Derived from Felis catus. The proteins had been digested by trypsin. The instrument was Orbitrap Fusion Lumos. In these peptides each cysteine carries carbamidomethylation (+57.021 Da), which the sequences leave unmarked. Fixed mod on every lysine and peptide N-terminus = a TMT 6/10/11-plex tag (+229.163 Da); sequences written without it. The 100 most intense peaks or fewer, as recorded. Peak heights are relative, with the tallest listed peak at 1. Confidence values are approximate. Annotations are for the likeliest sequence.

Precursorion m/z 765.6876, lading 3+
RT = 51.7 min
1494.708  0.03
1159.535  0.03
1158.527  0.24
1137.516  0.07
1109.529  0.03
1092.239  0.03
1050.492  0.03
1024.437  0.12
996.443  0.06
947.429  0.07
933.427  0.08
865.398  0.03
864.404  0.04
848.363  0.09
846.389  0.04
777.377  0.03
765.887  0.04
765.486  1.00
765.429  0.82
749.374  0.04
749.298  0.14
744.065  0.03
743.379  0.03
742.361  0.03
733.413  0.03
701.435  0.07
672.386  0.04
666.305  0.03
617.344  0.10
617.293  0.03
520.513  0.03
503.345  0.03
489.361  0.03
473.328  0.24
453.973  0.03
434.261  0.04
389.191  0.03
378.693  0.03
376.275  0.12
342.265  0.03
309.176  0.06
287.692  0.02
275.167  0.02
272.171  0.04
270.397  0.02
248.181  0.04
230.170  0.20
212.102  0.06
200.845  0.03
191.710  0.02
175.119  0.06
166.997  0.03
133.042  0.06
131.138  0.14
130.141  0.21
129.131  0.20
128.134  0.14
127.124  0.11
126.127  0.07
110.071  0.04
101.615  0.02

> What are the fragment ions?
126.127  tag reporter
127.124  tag reporter
128.134  tag reporter
129.131  tag reporter
130.141  tag reporter
131.138  tag reporter
133.042  immonium C(cam)
175.119  y1
230.170  tag ion
617.344  b4
749.298  y6
749.374  a5
777.377  b5
846.389  b6-18
848.363  y7
864.404  b6
947.429  y8
996.443  a7
1024.437  b7
1109.529  a8
1137.516  b8
1158.527  y10
1159.535  y10+i

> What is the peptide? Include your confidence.
TTGQCSCLPNVVGQNCDR [99%]

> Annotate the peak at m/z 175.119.
m/z 175.119 is identified as y1, representing the last residue (R), charge 1+.

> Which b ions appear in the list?
b4, b5, b6, b7 and b8.

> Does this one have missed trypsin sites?
There are none.

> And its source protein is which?
Laminin subunit beta 1 (LAMB1, A0ABI7X5Y1), residues 1050 to 1067.